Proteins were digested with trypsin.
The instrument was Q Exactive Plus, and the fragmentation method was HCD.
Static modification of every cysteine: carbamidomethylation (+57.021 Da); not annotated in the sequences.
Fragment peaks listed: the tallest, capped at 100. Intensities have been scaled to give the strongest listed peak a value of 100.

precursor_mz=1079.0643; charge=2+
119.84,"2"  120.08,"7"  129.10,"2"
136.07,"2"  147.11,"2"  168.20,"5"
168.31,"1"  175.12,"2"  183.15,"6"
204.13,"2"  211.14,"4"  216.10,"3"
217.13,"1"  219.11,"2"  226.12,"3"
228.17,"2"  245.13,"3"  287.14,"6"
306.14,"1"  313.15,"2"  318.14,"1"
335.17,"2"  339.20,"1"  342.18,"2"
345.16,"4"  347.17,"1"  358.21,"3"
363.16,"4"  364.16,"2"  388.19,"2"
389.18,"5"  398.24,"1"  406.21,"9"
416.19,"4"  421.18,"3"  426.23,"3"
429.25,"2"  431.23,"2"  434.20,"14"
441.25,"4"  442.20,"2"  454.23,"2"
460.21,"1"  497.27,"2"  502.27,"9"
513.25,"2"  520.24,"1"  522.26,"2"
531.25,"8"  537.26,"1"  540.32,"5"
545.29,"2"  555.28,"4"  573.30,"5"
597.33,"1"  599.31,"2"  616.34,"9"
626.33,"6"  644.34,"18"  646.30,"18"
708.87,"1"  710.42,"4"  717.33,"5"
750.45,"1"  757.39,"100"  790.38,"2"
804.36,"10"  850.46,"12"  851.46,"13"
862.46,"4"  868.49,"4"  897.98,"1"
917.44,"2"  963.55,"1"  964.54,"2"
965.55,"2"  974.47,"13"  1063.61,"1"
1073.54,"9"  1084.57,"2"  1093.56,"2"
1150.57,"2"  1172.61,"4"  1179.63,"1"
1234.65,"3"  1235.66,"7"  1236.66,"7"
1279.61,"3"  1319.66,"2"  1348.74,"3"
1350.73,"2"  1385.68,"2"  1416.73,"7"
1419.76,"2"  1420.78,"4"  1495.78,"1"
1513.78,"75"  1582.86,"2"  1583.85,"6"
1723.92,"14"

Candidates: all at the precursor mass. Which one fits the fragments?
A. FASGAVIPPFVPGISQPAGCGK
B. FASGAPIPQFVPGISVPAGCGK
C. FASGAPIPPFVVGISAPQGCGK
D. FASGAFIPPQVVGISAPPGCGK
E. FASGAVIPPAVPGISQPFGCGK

C

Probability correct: 99%
Marked peaks:
757.39: y(15)++
1513.78: y(15)
646.30: y(6)
644.34: b(7)
1723.92: y(17)
434.20: b(5)
974.47: y(10)
804.36: y(8)
1073.54: y(11)
616.34: a(7)
406.21: a(5)
531.25: b(6)
120.08: imm F
1416.73: y(14)
626.33: b(7)-H2O
183.15: int(PI-CO)
287.14: int(ASGA)
717.33: y(7)
540.32: int(PPFVV)
862.46: y(17)++
416.19: b(5)-H2O
211.14: int(PI)
441.25: int(PPFV)
345.16: b(4)-H2O
1172.61: y(12)
363.16: b(4)
421.18: y(4)
216.10: int(ASG)
245.13: int(PF)
226.12: int(PQ)
513.25: b(6)-H2O
917.44: y(9)
219.11: b(2)
313.15: int(SGAP)
1319.66: y(13)
129.10: y(1)-H2O
1084.57: b(11)
204.13: y(2)
342.18: int(PPF)
335.17: a(4)
147.11: y(1)
364.16: y(3)
306.14: b(3)
1495.78: y(15)-H2O
597.33: int(PPFVVG)
897.98: y(18)++
708.87: y(14)++
217.13: int(PF-CO)
339.20: int(GAPI)